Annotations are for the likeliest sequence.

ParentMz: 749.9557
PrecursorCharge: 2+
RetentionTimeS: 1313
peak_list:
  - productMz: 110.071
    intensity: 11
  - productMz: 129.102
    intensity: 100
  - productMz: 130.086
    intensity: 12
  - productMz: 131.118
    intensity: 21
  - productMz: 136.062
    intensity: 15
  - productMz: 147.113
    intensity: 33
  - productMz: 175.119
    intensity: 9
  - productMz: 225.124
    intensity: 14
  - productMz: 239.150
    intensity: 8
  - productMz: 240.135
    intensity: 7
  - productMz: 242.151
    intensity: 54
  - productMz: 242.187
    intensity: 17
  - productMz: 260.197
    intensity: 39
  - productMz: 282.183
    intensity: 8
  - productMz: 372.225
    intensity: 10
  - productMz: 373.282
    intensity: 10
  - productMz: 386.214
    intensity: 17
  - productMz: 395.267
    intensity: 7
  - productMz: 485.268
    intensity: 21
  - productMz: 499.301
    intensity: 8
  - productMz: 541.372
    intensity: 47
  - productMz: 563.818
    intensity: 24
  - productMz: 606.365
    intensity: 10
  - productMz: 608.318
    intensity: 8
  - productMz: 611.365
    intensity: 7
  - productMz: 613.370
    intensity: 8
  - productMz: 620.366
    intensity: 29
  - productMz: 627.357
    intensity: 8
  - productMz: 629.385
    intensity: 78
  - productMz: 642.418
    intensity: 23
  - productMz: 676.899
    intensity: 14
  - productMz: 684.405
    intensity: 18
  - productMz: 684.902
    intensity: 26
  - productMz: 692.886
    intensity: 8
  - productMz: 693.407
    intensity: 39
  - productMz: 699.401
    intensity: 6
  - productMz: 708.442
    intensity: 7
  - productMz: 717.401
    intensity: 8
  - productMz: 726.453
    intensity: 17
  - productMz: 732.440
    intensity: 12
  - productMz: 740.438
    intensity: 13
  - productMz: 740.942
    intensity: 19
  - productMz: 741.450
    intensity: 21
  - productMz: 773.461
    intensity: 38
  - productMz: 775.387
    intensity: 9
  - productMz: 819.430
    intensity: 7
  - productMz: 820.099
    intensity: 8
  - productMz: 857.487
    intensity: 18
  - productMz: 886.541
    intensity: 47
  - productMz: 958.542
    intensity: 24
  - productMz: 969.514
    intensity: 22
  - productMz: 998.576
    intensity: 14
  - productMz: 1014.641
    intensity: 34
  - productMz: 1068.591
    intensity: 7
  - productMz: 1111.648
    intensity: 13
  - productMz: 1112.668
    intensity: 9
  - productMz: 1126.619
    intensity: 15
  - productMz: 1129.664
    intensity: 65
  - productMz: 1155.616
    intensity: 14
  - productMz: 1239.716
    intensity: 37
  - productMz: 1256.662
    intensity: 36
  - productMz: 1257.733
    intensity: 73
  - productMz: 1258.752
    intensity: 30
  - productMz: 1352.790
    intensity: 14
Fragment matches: 129.10 [y1-H2O], 130.09 [y1-NH3], 147.11 [y1], 225.12 [b2-NH3], 242.15 [b2], 260.20 [y2], 282.18 [internal-PAL], 372.23 [internal-KDK], 373.28 [y3], 395.27 [internal-PALL], 485.27 [b4], 499.30 [y9-NH3 2+], 541.37 [y5], 563.82 [b10 2+], 611.37 [b11-H2O 2+], 613.37 [b5], 620.37 [b11 2+], 629.39 [y11 2+], 642.42 [y6], 676.90 [b12 2+], 684.41 [y12-H2O 2+], 684.90 [y12-NH3 2+], 693.41 [y12 2+], 708.44 [b6-H2O], 726.45 [b6], 740.94 [precursor-H2O 2+], 741.45 [precursor-NH3 2+], 773.46 [y7], 857.49 [b7], 886.54 [y8], 958.54 [b8], 1014.64 [y9], 1111.65 [y10-H2O], 1126.62 [b10], 1129.66 [y10], 1239.72 [b11], 1352.79 [b12]
Leading candidate: IQKDKLMTPALLK
Estimated confidence: confident
Runners-up: n/a
Modified residues: none; Molecular formula: C68H123N17O18S; Calculated mass: 1497.8953 Da; Error: +1.1 ppm; Share of listed intensity explained: 71%; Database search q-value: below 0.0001; Measured neutral mass: 1497.897 Da
Likely interfering peptide: LKTSVNDLQLPNR [z=2] - 175.12 [y1], 242.19 [b2], 386.21 [y3], 627.36 [y5], 740.44 [y6], 969.51 [y8], 1155.62 [y10], 1256.66 [y11]

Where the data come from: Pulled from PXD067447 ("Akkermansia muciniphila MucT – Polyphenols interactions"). Organism(s): Akkermansia muciniphila ATCC BAA-835. Enzyme: trypsin. Precursors were fragmented using HCD; instrument: Orbitrap Exploris 480.